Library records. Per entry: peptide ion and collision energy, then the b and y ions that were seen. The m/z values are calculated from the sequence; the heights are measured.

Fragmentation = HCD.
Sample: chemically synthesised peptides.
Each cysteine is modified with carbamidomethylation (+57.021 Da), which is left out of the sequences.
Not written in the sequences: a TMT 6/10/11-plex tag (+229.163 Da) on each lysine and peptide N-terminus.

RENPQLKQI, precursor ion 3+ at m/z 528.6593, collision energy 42
132.102	5	y1+
193.639	16	b1++
258.161	29	b2++
260.160	13	y2+
315.182	61	b3++
363.708	37	b4++
427.738	100	b5++
478.311	6	y6++
484.280	23	b6++
515.314	23	b2+
617.418	90	y3+
629.357	37	b3+
662.909	13	b7++
726.410	10	b4+
730.502	56	y4+
854.468	26	b5+
858.561	8	y5+
955.614	16	y6+
967.552	24	b6+

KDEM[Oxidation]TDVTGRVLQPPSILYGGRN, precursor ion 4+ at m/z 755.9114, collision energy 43
133.061	7	y1+
289.162	7	y2+
294.218	11	b1++
346.183	3	y3+
351.731	100	b2++
403.205	13	y4+
416.252	34	b3++
488.764	3	y9++
489.770	2	b4++
536.620	4	b10+++
537.291	14	y10++
587.428	6	b1+
597.807	20	b6++
650.024	6	b13+++
679.352	17	y6+
697.866	5	b8++
702.455	10	b2+
707.396	5	y13++
743.737	4	b16+++
792.436	9	y7+
813.957	10	y15++
831.498	3	b3+
864.481	8	y16++
879.468	9	y8+
914.015	16	y17++
963.528	8	b22+++
971.529	10	y18++
976.521	25	y9+
978.533	4	b4+
1073.574	32	y10+
1201.632	5	y11+
1413.785	4	y13+

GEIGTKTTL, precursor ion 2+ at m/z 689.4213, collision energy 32
233.150	2	y2+
287.192	21	b1+
416.234	80	b2+
522.826	62	b6++
529.318	42	b3+
573.350	71	b7++
586.340	11	b4+
623.874	100	b8++
687.387	14	b5+
691.455	14	y4+
792.503	10	y5+
849.524	42	y6+
962.608	30	y7+
1091.651	9	y8+